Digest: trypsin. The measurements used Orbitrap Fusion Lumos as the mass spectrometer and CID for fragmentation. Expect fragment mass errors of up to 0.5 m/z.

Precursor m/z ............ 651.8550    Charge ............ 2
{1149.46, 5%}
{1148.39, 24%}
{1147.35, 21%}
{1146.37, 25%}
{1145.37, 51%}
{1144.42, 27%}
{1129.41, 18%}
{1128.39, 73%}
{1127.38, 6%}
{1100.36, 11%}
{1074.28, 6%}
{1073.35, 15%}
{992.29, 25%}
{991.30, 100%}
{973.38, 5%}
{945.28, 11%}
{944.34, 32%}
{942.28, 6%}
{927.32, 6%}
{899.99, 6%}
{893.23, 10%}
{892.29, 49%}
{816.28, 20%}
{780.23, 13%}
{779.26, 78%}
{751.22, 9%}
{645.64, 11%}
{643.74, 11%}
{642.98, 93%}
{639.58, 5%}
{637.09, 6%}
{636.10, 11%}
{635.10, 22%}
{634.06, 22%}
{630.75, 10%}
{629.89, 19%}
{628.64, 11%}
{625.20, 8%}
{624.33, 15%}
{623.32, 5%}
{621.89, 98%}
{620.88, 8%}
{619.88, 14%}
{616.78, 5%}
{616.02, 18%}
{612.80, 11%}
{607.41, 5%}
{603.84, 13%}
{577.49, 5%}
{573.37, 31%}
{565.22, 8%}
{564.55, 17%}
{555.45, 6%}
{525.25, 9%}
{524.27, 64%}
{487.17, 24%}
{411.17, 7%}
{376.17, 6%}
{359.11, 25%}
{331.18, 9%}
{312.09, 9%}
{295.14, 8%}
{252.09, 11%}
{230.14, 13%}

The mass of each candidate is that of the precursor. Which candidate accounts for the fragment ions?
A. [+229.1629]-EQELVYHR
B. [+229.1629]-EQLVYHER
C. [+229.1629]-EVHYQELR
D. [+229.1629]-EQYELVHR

Answer: D, [+229.1629]-EQYELVHR. b and y ion matches: 9 for A, 7 for B, 4 for C and 12 for D.

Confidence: firm, 98%
Fragment matches: {"295.14": "y2-NH3+", "312.09": "y2+", "331.18": "a1+", "359.11": "b1+", "411.17": "y3+", "487.17": "b2+", "524.27": "y4+", "525.25": "y4+ iso1", "642.98": "prec-H2O++", "751.22": "a4+", "779.26": "b4+", "780.23": "b4+ iso1", "816.28": "y6+", "892.29": "b5+", "893.23": "b5+ iso1", "927.32": "y7-NH3+", "944.34": "y7+", "945.28": "y7+ iso1", "973.38": "b6-H2O+", "991.30": "b6+", "992.29": "b6+ iso1", "1128.39": "b7+", "1129.41": "b7+ iso1"}